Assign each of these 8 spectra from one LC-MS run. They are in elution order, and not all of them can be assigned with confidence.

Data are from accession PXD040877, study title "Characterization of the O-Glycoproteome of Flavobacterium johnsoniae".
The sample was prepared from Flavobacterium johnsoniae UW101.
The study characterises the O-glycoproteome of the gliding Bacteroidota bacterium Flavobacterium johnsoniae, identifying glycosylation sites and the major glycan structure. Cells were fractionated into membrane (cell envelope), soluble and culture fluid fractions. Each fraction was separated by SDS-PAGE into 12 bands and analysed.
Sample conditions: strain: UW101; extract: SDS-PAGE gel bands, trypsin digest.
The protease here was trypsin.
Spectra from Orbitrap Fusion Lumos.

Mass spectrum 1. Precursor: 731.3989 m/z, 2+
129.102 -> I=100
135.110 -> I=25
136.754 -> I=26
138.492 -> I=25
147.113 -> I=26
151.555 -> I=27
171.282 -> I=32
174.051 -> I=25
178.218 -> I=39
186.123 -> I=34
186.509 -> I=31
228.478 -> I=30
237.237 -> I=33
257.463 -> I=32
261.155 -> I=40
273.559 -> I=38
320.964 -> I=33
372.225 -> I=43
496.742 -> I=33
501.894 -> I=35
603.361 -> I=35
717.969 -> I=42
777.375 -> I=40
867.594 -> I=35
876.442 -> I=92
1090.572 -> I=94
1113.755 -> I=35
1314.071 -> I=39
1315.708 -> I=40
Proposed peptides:
1) KGSVTIVNTETANK (90%)
PTMs: none | Calculated monoisotopic mass: 1460.7835 Da | Explained intensity: 40% | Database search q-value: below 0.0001 | Protein match: Hypothetical lipoprotein (Fjoh_0764, A5FLX3) | Protein positions: 51-64 | Taxon: Flavobacterium johnsoniae
Annotated peaks: 147.113: y1 +K, 261.155: y2 +N, 777.375: y7, 876.442: y8 +V, 1090.572: y10 +TI, 186.123: b2 +KG, 372.225: b4 +SV, 129.102: y1-H2O

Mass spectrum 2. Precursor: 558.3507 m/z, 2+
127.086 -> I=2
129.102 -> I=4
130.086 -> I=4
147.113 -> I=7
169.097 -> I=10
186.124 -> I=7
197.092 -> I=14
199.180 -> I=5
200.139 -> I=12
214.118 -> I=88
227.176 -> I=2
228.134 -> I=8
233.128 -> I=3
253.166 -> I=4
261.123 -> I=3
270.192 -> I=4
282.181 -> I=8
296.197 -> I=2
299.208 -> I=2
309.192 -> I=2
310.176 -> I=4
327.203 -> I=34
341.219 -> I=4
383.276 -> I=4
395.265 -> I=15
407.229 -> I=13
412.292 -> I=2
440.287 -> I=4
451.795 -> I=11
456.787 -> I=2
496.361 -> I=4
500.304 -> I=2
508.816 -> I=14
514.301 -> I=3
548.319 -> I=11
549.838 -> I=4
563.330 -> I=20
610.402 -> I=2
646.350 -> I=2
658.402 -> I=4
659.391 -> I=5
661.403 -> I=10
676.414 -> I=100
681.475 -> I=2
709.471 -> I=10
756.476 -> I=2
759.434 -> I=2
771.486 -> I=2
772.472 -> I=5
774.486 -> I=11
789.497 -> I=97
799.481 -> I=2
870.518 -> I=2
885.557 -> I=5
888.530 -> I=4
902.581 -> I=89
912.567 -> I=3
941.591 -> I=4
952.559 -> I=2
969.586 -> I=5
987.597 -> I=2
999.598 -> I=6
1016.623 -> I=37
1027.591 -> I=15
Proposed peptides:
1) VNLILRPYK (99%)
PTMs: none | Calculated monoisotopic mass: 1114.6863 Da | Explained intensity: 84% | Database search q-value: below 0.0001 | Protein match: Uncharacterized protein (Fjoh_2068, A5FI74) | Protein positions: 64-72 | Taxon: Flavobacterium johnsoniae
Annotated peaks: 147.113: y1 +K, 310.176: y2 +Y, 407.229: y3 +P, 563.330: y4 +R, 676.414: y5 +L, 789.497: y6 +I, 902.581: y7 +L, 451.795: y7 2+, 1016.623: y8 +N, 508.816: y8 2+, 214.118: b2 +VN, 327.203: b3 +L, 440.287: b4 +I, 709.471: b6 +LR, 969.586: b8 +PY, 129.102: y1-H2O, 130.086: y1-NH3, 659.391: y5-NH3, 772.472: y6-NH3, 885.557: y7-NH3, 999.598: y8-NH3, 500.304: y8-NH3 2+, 197.092: b2-NH3, 309.192: b3-H2O, 952.559: b8-NH3, 186.124: a2, 299.208: a3, 412.292: a4, 681.475: a6, 941.591: a8, 549.838: prec-NH3 2+, 199.180: int LI-CO, 200.139: int NL-CO, 227.176: int LI, 228.134: int NL, 233.128: int PY-CO, 261.123: int PY, 270.192: int LR, 341.219: int NLI, 383.276: int ILR, 496.361: int LILR

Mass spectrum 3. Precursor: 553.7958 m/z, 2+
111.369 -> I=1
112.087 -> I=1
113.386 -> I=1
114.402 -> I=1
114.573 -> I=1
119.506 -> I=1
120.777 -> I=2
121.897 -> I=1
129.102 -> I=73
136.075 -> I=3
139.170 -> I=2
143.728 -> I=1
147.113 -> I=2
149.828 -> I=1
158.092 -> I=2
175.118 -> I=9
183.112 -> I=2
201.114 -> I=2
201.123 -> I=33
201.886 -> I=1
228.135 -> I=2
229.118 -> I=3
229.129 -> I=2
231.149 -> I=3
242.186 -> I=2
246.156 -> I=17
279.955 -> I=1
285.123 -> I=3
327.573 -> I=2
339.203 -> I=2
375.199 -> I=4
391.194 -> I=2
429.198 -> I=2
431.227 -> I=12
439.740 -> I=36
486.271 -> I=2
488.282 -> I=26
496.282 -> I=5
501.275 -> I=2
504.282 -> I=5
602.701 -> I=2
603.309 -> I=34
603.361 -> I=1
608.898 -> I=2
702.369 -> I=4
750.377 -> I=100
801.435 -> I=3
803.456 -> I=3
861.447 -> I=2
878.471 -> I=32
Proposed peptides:
1) DIKFDIEAR (99%)
PTMs: none | Calculated monoisotopic mass: 1105.5768 Da | Explained intensity: 70% | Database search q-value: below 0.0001 | Protein match: Chaperonin GroEL (groEL, A5FIV1) | Protein positions: 4-12 | Taxon: Flavobacterium johnsoniae
Annotated peaks: 175.118: y1 +R, 246.156: y2 +A, 375.199: y3 +E, 488.282: y4 +I, 603.309: y5 +D, 750.377: y6 +F, 878.471: y7 +K, 439.740: y7 2+, 496.282: y8 2+ +I, 229.118: b2 +DI, 504.282: b4 +KF, 158.092: y1-NH3, 229.129: y2-NH3, 339.203: b3-H2O, 486.271: b4-H2O, 201.123: a2, 242.186: int IK, 391.194: int KFD, 429.198: int DIEA, 112.087: Imm-R-NH3

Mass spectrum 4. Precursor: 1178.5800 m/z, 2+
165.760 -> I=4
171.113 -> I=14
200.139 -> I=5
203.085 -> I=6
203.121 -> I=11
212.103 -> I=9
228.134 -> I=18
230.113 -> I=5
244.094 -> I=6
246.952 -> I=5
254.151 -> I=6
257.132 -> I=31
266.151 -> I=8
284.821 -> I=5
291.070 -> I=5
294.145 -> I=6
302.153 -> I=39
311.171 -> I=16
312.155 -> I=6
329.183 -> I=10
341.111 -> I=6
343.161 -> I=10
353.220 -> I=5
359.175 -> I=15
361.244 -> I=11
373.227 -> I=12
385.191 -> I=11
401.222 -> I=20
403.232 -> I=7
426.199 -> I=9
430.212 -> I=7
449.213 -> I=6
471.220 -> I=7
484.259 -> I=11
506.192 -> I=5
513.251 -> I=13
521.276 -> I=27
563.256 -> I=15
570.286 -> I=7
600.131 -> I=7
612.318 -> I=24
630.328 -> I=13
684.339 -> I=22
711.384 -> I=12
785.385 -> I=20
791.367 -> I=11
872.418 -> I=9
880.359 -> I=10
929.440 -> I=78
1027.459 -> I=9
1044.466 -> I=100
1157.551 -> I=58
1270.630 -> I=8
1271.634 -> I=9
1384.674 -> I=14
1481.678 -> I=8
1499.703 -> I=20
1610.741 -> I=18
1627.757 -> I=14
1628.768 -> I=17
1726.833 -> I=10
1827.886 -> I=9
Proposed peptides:
1) VAMVQTVQDNIIDGSTYC(cam)TIK (99%)
PTMs: carbamidomethylation on C18 | Calculated monoisotopic mass: 2355.1450 Da | Explained intensity: 75% | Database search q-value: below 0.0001 | Protein match: Hypothetical lipoprotein (Fjoh_0159, A5FNM6) | Protein positions: 48-68 | Taxon: Flavobacterium johnsoniae
Annotated peaks: 361.244: y3 +TIK, 521.276: y4 +C(cam), 684.339: y5 +Y, 785.385: y6 +T, 872.418: y7 +S, 929.440: y8 +G, 1044.466: y9 +D, 1157.551: y10 +I, 1270.630: y11 +I, 1384.674: y12 +N, 1499.703: y13 +D, 1627.757: y14 +Q, 1726.833: y15 +V, 1827.886: y16 +T, 171.113: b2 +VA, 302.153: b3 +M, 401.222: b4 +V, 630.328: b6 +QT, 1610.741: y14-NH3, 612.318: b6-H2O, 711.384: b7-H2O, 373.227: a4, 200.139: int VQ-CO, 203.085: int AM, 212.103: int QT-H2O, 228.134: int VQ, 230.113: int QT, 244.094: int QD, 311.171: int VQT-H2O, 329.183: int VQT, 343.161: int VQD, 359.175: int MVQ, 430.212: int AMVQ, 471.220: int QDNI, 1271.634: y11 isotope, 1628.768: y14 isotope

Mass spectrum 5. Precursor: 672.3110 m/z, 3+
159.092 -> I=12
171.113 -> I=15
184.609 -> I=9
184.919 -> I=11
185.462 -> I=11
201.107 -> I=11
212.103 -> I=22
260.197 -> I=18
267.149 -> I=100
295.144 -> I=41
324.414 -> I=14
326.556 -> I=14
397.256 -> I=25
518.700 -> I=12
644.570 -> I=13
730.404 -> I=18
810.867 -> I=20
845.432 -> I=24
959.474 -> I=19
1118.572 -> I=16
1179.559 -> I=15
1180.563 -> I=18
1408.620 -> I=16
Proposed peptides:
1) FFTPNNDGYNDFWHIK (99%)
PTMs: none | Calculated monoisotopic mass: 2013.9010 Da | Explained intensity: 69% | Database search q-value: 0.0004 | Protein match: PKD domain containing protein (Fjoh_1123, A5FKW5) | Protein positions: 1018-1033 | Taxon: Flavobacterium johnsoniae
Annotated peaks: 260.197: y2 +IK, 397.256: y3 +H, 730.404: y5 +FW, 845.432: y6 +D, 959.474: y7 +N, 1179.559: y9 +GY, 1408.620: y11 +ND, 295.144: b2 +FF, 267.149: a2, 212.103: int PN, 159.092: Imm-W, 1180.563: y9 isotope

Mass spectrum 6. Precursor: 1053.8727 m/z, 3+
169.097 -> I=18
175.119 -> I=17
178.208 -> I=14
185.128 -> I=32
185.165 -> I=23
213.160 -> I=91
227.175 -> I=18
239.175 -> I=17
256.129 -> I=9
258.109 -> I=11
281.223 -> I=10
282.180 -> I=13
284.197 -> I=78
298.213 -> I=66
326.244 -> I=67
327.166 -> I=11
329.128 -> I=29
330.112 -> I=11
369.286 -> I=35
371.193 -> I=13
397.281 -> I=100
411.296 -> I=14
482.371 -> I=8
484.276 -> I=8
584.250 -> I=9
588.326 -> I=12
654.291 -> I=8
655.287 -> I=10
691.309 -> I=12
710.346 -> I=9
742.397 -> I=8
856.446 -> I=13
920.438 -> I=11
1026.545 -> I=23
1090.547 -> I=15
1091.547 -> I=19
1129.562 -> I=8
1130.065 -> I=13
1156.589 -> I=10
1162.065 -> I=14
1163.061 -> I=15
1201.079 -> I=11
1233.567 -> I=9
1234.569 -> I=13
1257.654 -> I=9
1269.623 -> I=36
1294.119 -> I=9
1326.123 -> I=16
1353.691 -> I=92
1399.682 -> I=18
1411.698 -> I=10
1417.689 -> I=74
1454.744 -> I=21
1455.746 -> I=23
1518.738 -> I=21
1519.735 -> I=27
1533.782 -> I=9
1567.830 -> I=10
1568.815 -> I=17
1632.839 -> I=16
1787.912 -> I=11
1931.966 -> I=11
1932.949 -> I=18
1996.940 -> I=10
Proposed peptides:
1) VLIALPAC(cam)PSAAGSGYLTPTEGINAM(ox)HYLR (90%)
PTMs: carbamidomethylation on C8 and oxidation on M26 | Calculated monoisotopic mass: 3158.5893 Da | Explained intensity: 63% | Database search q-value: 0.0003 | Protein match: Chitinase ChiA (chiA, A5FB63) | Protein positions: 1401-1430 | Taxon: Flavobacterium johnsoniae
Annotated peaks: 175.119: y1 +R, 588.326: y4 +HYL, 920.438: y7 +NAM(ox), 1090.547: y9 +GI, 1417.689: y12 +PTE, 1518.738: y13 +T, 213.160: b2 +VL, 326.244: b3 +I, 397.281: b4 +A, 742.397: y6-CH4SO, 856.446: y7-CH4SO, 1026.545: y9-CH4SO, 1353.691: y12-CH4SO, 1399.682: y12-H2O, 1454.744: y13-CH4SO, 1567.830: y14-CH4SO, 1787.912: y16-CH4SO, 1931.966: y18-CH4SO, 185.165: a2, 369.286: a4, 256.129: int PSA, 282.180: int ALP, 298.213: int LIA, 327.166: int PSAA, 329.128: int PAC(cam), 411.296: int LIAL, 584.250: int PAC(cam)PSA, 1091.547: y9 isotope, 1455.746: y13-CH4SO isotope, 1519.735: y13 isotope

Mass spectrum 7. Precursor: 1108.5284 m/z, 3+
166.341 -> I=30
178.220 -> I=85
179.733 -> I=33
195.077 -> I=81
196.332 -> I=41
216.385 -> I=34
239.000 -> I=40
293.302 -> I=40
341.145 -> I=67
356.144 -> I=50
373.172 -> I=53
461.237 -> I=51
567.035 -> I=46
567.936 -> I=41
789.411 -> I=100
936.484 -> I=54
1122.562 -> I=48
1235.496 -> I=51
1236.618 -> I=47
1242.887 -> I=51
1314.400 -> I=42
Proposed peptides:
1) ETQPSPEELQQHLQQWQNWFGSLAAQDK (60%)
Annotated peaks: 461.237: y4, 789.411: y8, 936.484: y9 +F, 1122.562: y10 +W, 1236.618: y11 +N, 373.172: y3-NH3, 341.145: b3-H2O, 356.144: int PEE

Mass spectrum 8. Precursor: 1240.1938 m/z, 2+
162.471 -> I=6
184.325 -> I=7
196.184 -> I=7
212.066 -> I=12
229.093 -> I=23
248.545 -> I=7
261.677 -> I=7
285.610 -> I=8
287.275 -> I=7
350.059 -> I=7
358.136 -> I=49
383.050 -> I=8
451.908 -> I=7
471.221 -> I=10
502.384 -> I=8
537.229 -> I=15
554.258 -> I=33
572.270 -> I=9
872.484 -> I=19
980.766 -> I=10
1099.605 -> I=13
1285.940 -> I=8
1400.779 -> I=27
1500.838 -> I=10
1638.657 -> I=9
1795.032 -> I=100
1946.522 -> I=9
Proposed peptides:
1) NNEITIPVVVSTINLPTVTAEVR (90%)
PTMs: none | Calculated monoisotopic mass: 2478.3694 Da | Explained intensity: 68% | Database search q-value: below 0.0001 | Protein match: Secretion system C-terminal sorting domain-containing protein (Fjoh_1269, A5FKG0) | Protein positions: 319-341 | Taxon: Flavobacterium johnsoniae
Annotated peaks: 872.484: y8, 1099.605: y10 +NL, 1400.779: y13 +STI, 1795.032: y17, 229.093: b2 +NN, 358.136: b3 +E, 471.221: b4 +I, 572.270: b5 +T, 212.066: b2-NH3, 554.258: b5-H2O